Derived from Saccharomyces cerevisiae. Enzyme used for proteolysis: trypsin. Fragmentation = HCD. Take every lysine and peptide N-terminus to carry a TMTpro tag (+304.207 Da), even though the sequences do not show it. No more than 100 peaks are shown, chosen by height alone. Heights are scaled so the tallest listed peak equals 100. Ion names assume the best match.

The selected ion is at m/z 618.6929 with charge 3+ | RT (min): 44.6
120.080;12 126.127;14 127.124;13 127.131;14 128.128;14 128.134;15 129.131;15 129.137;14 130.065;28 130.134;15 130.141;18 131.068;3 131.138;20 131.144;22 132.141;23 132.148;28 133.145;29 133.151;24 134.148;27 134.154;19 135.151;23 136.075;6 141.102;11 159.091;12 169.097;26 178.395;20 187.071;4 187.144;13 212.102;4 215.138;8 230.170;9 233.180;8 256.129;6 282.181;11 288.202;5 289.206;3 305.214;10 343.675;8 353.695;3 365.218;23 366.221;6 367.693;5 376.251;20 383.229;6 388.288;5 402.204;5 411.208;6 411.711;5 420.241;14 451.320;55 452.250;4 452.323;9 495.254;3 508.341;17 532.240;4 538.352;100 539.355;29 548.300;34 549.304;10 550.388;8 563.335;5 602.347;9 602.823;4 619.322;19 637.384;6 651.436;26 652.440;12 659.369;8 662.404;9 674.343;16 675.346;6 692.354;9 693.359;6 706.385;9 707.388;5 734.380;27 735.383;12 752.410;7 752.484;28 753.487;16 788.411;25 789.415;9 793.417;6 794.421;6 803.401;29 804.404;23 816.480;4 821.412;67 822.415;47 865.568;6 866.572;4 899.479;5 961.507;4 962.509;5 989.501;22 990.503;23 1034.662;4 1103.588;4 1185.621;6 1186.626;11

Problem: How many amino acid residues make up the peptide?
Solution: Peptide length = 11 residues.

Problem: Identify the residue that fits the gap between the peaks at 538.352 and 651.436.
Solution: For a gap of 113.084, the match is leucine or isoleucine (L/I), with residue mass 113.084.

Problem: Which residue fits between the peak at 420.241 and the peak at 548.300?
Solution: The gap equals 128.059 and corresponds to glutamine (Q), which has a residue mass of 128.059.

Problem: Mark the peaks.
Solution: 451.32 y1 +K | 538.35 y2 +S | 651.44 y3 +L | 752.48 y4 +T | 865.57 y5 +L | 420.24 b1 +D | 548.30 b2 +Q | 734.38 b3 +W | 821.41 b4 +S | 989.50 b6 +PA | 803.40 b4-H2O | 1185.62 b8-H2O | 706.39 a3 | 793.42 a4 | 961.51 a6 | 141.10 int. PA-CO | 169.10 int. PA | 187.14 int. LT-CO | 215.14 int. LT | 256.13 int. SPA | 282.18 int. PAL | 383.23 int. PALT | 159.09 immonium W | 305.21 intact tag | 126.13 reporter ion | 127.12 reporter ion | 127.13 reporter ion | 128.13 reporter ion | 128.13 reporter ion | 129.13 reporter ion | 129.14 reporter ion | 130.13 reporter ion | 130.14 reporter ion | 131.14 reporter ion | 131.14 reporter ion | 132.14 reporter ion | 132.15 reporter ion | 133.15 reporter ion | 133.15 reporter ion | 134.15 reporter ion | 134.15 reporter ion | 135.15 reporter ion | 452.32 y1 13C | 539.36 y2 13C | 549.30 b2 13C | 652.44 y3 13C | 707.39 a3 13C | 735.38 b3 13C | 753.49 y4 13C | 794.42 a4 13C | 804.40 b4-H2O 13C | 822.42 b4 13C | 866.57 y5 13C | 990.50 b6 13C

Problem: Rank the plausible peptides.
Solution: DQWSPALTLSK
Chance of being right: 99%